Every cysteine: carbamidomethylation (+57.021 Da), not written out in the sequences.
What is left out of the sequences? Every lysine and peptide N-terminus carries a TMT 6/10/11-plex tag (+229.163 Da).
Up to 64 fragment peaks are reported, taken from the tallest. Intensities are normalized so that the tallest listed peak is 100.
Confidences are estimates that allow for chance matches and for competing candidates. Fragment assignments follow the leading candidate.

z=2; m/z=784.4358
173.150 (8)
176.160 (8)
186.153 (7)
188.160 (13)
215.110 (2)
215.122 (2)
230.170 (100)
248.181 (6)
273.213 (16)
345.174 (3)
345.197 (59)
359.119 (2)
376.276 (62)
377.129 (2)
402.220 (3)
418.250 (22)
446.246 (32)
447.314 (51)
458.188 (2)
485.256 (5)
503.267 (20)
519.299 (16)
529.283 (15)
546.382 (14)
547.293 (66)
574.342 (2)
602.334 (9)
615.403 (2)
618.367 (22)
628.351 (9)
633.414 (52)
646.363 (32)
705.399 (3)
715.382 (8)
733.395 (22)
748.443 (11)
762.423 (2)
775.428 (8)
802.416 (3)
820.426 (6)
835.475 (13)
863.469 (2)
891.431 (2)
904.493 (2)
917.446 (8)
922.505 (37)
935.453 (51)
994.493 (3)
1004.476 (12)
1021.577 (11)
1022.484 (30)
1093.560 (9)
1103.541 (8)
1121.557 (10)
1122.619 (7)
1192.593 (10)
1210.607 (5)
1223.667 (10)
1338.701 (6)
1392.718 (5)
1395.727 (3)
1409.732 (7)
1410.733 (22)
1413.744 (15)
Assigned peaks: y1 +K = 376.276, y2 +A = 447.314, y3 +V = 546.382, y4 +S = 633.414, y5 +D = 748.443, y6 +S = 835.475, y7 +S = 922.505, y8 +V = 1021.577, y9 +T = 1122.619, y10 +T = 1223.667, b1 +D = 345.197, b2 +T = 446.246, b3 +T = 547.293, b4 +V = 646.363, b5 +S = 733.395, b6 +S = 820.426, b7 +D = 935.453, b8 +S = 1022.484, b9 +V = 1121.557, b10 +A = 1192.593, y4-H2O = 615.403, y7-H2O = 904.493, b3-H2O = 529.283, b4-H2O = 628.351, b5-H2O = 715.382, b6-H2O = 802.416, b7-H2O = 917.446, b8-H2O = 1004.476, b9-H2O = 1103.541, a2 = 418.250, a3 = 519.299, a4 = 618.367, a5 = 705.399, a8 = 994.493, a9 = 1093.560, parent-H2O 2+ = 775.428, SSDS internal = 377.129, intact tag = 230.170
Best hit: DTTVSSDSVAK 99%
Modified residues: only the fixed ones | Formula: C60[13C]8H116N14[15N]2O25 | Calculated mass: 1566.8507 Da | Error: +4.1 ppm | Share of listed intensity explained: 83% | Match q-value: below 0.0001 | Protein match: Titin (Ttn, A2ASS6) | Location: 34649-34659 | Taxon: Mus musculus | Order not fixed by the main ion series: none

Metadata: The sample was prepared from Mus musculus. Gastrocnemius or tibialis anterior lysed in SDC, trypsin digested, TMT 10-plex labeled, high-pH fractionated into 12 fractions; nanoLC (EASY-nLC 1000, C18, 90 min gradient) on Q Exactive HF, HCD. Sample details: material: skeletal muscle. Protein digestion was performed with trypsin. Mass spectrometer: Q Exactive HF.